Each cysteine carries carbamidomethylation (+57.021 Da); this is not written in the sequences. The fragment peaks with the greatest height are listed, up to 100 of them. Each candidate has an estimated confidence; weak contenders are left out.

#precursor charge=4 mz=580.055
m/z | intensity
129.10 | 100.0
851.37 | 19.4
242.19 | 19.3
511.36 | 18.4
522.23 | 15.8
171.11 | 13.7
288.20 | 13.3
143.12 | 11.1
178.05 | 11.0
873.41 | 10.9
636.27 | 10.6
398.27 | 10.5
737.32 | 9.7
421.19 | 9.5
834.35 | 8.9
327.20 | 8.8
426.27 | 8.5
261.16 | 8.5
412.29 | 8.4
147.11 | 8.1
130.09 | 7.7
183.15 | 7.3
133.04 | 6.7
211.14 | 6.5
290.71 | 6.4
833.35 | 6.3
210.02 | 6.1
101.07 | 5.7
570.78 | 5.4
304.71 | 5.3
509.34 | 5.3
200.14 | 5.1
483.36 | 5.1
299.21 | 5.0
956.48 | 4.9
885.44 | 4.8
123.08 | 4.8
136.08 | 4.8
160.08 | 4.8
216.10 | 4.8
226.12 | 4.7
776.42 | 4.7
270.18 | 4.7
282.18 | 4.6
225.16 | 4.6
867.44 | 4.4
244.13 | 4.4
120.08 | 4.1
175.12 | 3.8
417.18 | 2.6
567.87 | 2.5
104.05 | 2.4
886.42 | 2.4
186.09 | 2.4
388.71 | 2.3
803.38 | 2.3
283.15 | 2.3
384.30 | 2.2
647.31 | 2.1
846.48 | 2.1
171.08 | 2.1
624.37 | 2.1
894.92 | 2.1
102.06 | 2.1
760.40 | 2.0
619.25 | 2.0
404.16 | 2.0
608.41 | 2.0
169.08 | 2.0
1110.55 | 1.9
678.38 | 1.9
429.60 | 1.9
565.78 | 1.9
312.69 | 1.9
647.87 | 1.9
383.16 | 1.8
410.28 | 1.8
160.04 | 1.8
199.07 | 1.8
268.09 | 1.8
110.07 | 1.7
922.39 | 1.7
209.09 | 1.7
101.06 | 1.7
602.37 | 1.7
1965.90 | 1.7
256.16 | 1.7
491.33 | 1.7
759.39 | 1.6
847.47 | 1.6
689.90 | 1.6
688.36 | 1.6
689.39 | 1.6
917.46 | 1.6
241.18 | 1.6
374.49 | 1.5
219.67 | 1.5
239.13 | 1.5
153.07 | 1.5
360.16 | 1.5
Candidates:
1. LKGIVPLAKVDCTANTNTCNK [0.99]
Calculated monoisotopic mass: 2316.1930 Da | Share of listed intensity explained: 58% | Backbone bonds with an ion: 15 of 20 | Protein match: Protein disulfide-isomerase A3 (PDIA3, P30101) | Position in protein: 74-94 | Stretches of unproven order: L1-K2, L7-D11
Peaks accounted for: 129.10 y1-H2O, 851.37 y7, 242.19 b2, 511.36 b5, 522.23 y4, 636.27 y5, 398.27 KGIV internal, 737.32 y6, 421.19 y3, 834.35 y7-NH3, 261.16 y2, 412.29 b4, 147.11 y1, 130.09 y1-NH3, 133.04 C(cam) immonium, 833.35 y7-H2O, 304.71 b6++, 509.34 PLAKV internal, 483.36 a5, 299.21 b3, 270.18 GIV internal, 282.18 b3-NH3, 225.16 b2-NH3, 244.13 y2-NH3, 417.18 y7-H2O++, 567.87 b11++, 384.30 a4, 624.37 PLAKVD internal, 894.92 y16-H2O++, 619.25 y5-NH3, 404.16 y3-NH3, 608.41 b6, 647.87 b12++, 410.28 PLAK internal, 922.39 y8, 689.39 b13-H2O++, 360.16 y6-H2O++

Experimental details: Sample: Homo sapiens. The sample: material: ejaculated spermatozoa. Proteolytic enzyme: trypsin. Fragmentation = HCD.